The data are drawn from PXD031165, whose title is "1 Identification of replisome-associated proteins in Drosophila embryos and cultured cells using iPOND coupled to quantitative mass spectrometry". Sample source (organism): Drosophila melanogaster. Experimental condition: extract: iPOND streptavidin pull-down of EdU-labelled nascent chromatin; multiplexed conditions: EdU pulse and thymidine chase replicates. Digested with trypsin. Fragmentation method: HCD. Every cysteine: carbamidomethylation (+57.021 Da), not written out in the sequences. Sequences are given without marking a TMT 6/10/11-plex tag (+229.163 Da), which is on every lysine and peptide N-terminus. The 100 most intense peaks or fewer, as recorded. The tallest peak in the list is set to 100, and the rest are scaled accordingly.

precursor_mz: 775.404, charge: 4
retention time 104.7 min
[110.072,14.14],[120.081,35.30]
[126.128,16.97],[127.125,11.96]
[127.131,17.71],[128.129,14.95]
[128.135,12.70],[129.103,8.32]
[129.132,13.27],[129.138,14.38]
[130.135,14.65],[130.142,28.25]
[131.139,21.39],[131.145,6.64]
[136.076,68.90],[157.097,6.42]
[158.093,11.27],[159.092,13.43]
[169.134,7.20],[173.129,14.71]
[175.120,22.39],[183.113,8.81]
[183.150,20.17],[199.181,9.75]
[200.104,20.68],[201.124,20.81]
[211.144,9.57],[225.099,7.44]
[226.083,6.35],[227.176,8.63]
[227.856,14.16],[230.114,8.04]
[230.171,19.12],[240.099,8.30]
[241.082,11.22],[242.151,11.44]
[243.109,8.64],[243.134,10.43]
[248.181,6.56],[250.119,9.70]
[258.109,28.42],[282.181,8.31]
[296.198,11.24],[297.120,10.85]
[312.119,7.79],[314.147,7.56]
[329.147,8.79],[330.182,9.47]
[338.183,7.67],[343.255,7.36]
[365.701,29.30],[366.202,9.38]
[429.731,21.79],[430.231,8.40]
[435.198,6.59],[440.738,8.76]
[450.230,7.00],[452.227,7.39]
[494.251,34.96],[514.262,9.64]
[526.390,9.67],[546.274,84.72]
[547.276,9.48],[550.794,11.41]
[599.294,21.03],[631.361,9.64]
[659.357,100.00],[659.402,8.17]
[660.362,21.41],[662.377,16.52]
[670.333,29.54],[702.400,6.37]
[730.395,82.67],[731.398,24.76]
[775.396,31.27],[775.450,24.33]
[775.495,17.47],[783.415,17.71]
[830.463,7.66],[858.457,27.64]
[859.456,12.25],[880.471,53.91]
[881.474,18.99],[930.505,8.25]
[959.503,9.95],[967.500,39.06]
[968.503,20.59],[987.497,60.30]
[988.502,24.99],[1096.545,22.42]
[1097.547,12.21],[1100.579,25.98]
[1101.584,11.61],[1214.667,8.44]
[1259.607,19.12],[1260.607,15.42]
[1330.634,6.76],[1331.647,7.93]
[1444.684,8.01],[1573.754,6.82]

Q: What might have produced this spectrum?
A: GGSDLAQELILSLQNAYESPLAFNYR
How sure: confident, 99%

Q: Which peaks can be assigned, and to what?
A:
ion	m/z
Imm-F	120.08
reporter ion	126.13
reporter ion	127.13
reporter ion	127.13
reporter ion	128.13
reporter ion	128.14
reporter ion	129.13
reporter ion	129.14
reporter ion	130.14
reporter ion	130.14
reporter ion	131.14
reporter ion	131.15
Imm-Y	136.08
y1-NH3+	158.09
internal LS-CO	173.13
y1+	175.12
internal LS-H2O	183.11
internal PL-CO	183.15
internal LI-CO	199.18
internal AQ	200.10
internal LS	201.12
internal PL	211.14
internal LI	227.18
internal QE-CO	230.11
tag ion	230.17
internal QE-H2O	240.10
internal LQ	242.15
internal QN	243.11
internal EL	243.13
internal QE	258.11
internal PLA	282.18
internal QNA	314.15
internal AQE	329.15
y2+	338.18
y3-NH3+	435.20
y7++	440.74
y3+	452.23
b4+	546.27
b4+ 13C	547.28
y4+	599.29
a5+	631.36
b5+	659.36
b5+ 13C	660.36
y5+	670.33
a6+	702.40
b6+	730.40
b6+ 13C	731.40
y6+	783.42
a7+	830.46
b7+	858.46
b7+ 13C	859.46
y7+	880.47
y7+ 13C	881.47
a8+	959.50
y8+	967.50
y8+ 13C	968.50
b8+	987.50
b8+ 13C	988.50
y9+	1096.55
y9+ 13C	1097.55
b9+	1100.58
b9+ 13C	1101.58
y10+	1259.61
y10+ 13C	1260.61
y11+	1330.63
y11+ 13C	1331.65
y12+	1444.68

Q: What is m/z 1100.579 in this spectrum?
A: That's b9+ at m/z 1100.579, in other words the first 9 residues (GGSDLAQEL), charge 1+.

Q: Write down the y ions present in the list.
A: y1, y2, y3, y4, y5, y6, y7, y8, y9, y10, y11 and y12.